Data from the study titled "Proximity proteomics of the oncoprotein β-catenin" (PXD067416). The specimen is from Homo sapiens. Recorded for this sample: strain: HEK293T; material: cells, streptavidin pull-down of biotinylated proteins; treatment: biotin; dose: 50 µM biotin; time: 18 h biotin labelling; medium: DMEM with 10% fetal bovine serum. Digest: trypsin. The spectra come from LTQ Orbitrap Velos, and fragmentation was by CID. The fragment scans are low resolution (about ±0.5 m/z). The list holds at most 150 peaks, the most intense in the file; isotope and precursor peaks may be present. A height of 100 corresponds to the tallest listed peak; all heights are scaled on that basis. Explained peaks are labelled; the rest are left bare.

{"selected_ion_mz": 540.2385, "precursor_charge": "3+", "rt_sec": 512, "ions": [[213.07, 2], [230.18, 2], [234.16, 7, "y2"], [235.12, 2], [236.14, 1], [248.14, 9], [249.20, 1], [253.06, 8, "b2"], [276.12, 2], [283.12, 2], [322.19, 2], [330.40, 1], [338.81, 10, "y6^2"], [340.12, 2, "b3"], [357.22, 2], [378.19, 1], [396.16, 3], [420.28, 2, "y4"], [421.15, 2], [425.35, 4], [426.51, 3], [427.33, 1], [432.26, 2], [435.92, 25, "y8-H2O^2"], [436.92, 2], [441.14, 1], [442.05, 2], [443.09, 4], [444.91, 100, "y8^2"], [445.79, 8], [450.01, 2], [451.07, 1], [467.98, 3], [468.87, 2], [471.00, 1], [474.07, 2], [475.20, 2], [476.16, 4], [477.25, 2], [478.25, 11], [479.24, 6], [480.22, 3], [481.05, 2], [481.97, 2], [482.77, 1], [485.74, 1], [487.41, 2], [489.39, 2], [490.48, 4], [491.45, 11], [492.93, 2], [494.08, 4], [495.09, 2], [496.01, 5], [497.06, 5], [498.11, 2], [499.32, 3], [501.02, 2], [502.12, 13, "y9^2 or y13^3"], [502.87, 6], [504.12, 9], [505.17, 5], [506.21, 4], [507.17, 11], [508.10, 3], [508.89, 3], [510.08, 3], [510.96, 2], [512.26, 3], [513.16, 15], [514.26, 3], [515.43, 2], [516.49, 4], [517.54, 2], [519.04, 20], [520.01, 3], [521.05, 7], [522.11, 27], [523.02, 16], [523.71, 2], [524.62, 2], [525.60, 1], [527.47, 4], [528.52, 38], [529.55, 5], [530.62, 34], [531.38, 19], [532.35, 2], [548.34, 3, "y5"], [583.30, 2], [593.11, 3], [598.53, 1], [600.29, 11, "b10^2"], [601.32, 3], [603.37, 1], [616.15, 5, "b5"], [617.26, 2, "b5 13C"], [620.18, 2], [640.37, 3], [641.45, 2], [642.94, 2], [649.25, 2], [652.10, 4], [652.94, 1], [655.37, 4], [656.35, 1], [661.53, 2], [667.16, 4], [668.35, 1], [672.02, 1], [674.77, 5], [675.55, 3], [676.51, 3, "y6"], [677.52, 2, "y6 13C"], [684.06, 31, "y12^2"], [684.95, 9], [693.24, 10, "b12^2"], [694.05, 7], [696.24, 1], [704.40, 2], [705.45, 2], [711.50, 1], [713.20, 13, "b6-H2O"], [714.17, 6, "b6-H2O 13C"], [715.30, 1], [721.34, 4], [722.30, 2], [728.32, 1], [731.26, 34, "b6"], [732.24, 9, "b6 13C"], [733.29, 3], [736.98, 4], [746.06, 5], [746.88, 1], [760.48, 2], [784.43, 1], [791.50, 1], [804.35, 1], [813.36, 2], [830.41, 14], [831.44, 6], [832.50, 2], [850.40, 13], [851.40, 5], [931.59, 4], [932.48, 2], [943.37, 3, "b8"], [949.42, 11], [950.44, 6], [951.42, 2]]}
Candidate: DHSM(+15.99)EDPDKKGESK 99%
Chemical formula: C64H103N19O28S | Theoretical neutral mass: 1617.6941 Da | Explained intensity: 34% | Protein match: (E3-independent) E2 ubiquitin-conjugating enzyme (UBE2O, Q9C0C9) | Position in protein: 409-422 | Order taken from the database: D1-H2, M4-E5, P7-D8, G11-E12, S13-K14